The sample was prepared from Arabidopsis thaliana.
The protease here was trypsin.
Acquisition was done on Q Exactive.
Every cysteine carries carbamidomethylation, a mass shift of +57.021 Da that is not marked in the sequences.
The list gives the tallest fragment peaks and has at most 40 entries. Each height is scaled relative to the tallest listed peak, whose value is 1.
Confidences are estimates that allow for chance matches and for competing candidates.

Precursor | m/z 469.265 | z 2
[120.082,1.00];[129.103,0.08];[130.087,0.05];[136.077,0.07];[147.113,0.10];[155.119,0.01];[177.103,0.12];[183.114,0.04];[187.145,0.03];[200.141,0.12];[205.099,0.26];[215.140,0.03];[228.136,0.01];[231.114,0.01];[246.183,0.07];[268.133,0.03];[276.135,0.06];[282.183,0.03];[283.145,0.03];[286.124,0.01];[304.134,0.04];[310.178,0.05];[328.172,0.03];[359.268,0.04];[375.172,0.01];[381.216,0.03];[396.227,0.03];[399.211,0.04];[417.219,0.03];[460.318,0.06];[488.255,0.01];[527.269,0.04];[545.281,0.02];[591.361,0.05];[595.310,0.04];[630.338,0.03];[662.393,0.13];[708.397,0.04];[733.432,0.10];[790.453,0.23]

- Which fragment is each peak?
  y1 +K = 147.113; y2 +V = 246.183; y3 +L = 359.268; y4 +T = 460.318; y5 +M = 591.361; y6 +A = 662.393; y7 +A = 733.432; y8 +G = 790.453; b2 +FG = 205.099; b3 +A = 276.135; y1-H2O = 129.103; y1-NH3 = 130.087; a2 = 177.103; int TL-CO = 187.145; int TL = 215.140; int AMT-H2O = 286.124; int AMT = 304.134; int AAMT = 375.172; int AMTL = 417.219; imm. F = 120.082

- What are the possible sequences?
  FGAAMTLVK (99%)

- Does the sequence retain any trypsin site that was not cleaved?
  It has none.

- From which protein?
  Glycolipid transfer protein 1 (GLTP1, O22797), residues 42 to 50.